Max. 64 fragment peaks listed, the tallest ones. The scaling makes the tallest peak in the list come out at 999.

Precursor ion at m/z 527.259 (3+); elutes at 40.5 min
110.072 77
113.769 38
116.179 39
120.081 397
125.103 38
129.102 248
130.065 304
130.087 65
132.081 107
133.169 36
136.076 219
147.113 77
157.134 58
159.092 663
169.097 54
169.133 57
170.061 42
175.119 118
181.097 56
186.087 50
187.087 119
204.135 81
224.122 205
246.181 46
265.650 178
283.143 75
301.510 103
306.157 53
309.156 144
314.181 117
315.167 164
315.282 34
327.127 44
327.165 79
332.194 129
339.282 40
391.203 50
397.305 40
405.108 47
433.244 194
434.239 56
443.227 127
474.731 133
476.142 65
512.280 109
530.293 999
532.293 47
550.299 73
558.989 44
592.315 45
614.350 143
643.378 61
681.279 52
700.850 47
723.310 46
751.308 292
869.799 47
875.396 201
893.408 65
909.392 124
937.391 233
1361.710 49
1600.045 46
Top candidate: KFDC(+57.02)EAWIPTQGK, probability 99%
PTMs: carbamidomethylation on C4; Chemical formula: C71H106N18O21S; Theoretical neutral mass: 1578.7501 Da; Bonds covered: 8 of 12; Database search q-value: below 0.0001; Neutral mass: 1578.755 Da
Fragment annotation:
- immonium F, 120.081
- y_1-H2O, 129.102
- y_1-NH3, 130.087
- y_1, 147.113
- immonium W, 159.092
- int. QG, 186.087
- y_2, 204.135
- y_5^2+, 265.650
- int. PTQ-H2O, 309.156
- y_3-H2O, 314.181
- y_3-NH3, 315.167
- int. PTQ, 327.165
- y_3, 332.194
- b_3, 391.203
- int. DC(+57.02)E, 405.108
- y_4, 433.244
- int. DC(+57.02)EA, 476.142
- y_5-H2O, 512.280
- y_5, 530.293
- y_6, 643.378
- a_6, 723.310
- b_6, 751.308
- a_7, 909.392
- b_7, 937.391

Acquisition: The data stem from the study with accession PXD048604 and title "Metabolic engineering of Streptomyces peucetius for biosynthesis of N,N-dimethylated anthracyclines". Sample from Streptomyces peucetius subsp. caesius. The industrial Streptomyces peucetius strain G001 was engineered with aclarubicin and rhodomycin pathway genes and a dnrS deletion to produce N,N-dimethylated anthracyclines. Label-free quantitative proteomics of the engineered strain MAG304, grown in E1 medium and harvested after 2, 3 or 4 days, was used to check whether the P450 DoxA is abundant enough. Digestion protease: trypsin. The spectra come from Q Exactive HF, and fragmentation was by HCD.